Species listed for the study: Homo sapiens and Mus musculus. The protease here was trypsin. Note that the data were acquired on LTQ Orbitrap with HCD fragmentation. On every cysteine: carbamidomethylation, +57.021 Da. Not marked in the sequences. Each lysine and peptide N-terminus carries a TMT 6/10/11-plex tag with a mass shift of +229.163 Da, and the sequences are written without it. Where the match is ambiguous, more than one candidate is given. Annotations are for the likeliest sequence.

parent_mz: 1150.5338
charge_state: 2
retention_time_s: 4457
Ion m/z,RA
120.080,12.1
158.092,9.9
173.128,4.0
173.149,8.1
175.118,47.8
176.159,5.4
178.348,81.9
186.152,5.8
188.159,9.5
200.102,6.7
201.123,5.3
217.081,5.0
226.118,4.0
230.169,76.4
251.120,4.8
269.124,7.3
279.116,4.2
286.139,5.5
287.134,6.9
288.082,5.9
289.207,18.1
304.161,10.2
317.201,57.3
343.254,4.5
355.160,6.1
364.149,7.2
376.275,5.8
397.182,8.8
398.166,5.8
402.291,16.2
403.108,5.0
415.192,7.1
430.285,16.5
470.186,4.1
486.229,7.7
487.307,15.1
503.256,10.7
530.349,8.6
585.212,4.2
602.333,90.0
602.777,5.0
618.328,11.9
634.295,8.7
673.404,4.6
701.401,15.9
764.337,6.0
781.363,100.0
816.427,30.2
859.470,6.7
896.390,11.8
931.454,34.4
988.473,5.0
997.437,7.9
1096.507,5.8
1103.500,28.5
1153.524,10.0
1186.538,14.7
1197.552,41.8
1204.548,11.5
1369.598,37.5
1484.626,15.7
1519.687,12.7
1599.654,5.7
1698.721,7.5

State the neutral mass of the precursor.
2299.053 Da = 2 × (m/z − 1.00728).

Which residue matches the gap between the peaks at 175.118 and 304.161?
gap=129.043; residue=glutamate (E); residue mass=129.043

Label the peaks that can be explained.
781.363	y6+
602.333	b4+
230.169	tag ion
317.201	b1+
175.118	y1+
1197.552	y10+
1369.598	y12+
931.454	b7+
816.427	b6+
1103.500	b9+
289.207	a1+
430.285	b2+
402.291	a2+
701.401	b5+
1484.626	y13+
487.307	b3+
1186.538	b10-H2O+
1519.687	b13+
120.080	Imm-F
896.390	y7+
1204.548	b10+
503.256	y4+
304.161	y2+
158.092	y1-NH3+
634.295	y5+
997.437	y8+
486.229	y4-NH3+
1698.721	y15+
364.149	int. TDF
415.192	y3-NH3+
287.134	y2-NH3+
200.102	int. AQ
764.337	y6-NH3+
288.082	int. DDG
1096.507	y9+
1599.654	y14+
286.139	int. LGD
201.123	int. TV
403.108	int. DDGD
988.473	b8+
217.081	int. DT
251.120	int. FM-CO
673.404	a5+
279.116	int. FM
173.128	int. TV-CO

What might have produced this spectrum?
1) SLGDVDDGDTVTDFMAQER: very high

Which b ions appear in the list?
b1, b2, b3, b4, b5, b6, b7, b8, b9, b10 and b13.

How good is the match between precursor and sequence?
Calculation gives m/z 1150.5311, hence an error of +2.3 ppm.

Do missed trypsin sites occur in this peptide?
Zero missed sites.

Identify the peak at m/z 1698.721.
The peak at m/z 1698.721 belongs to y15+, i.e. the last 15 residues (VDDGDTVTDFMAQER), charge 1+.